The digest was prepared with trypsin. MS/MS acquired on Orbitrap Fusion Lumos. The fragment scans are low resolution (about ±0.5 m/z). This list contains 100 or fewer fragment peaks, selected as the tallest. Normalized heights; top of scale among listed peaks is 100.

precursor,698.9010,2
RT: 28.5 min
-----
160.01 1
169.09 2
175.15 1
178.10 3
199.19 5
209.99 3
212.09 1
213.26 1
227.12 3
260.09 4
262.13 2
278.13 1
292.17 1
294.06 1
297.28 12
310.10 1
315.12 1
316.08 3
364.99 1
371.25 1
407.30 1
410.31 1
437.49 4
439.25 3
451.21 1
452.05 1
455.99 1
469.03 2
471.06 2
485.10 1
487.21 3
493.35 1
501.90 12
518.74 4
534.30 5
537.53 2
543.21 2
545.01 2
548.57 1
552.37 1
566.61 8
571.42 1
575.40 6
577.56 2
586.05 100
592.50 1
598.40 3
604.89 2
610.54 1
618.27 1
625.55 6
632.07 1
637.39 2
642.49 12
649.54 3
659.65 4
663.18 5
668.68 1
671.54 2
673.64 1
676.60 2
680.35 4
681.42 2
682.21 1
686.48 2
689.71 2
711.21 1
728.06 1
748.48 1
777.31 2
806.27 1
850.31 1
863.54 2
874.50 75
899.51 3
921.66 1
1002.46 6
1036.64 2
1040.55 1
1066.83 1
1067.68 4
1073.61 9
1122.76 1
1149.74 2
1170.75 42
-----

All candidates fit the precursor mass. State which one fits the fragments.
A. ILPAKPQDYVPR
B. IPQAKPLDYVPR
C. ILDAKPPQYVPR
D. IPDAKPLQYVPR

Candidate A.

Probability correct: 0.99
Ion assignments:
| m/z | ion |
|---|---|
| 534.30 | y4 |
| 649.54 | y5 |
| 777.31 | y6 |
| 874.50 | y7 |
| 1002.46 | y8 |
| 501.90 | y8++ |
| 1073.61 | y9 |
| 1170.75 | y10 |
| 586.05 | y10++ |
| 642.49 | y11++ |
| 227.12 | b2 |
| 863.54 | b8 |
| 199.19 | a2 |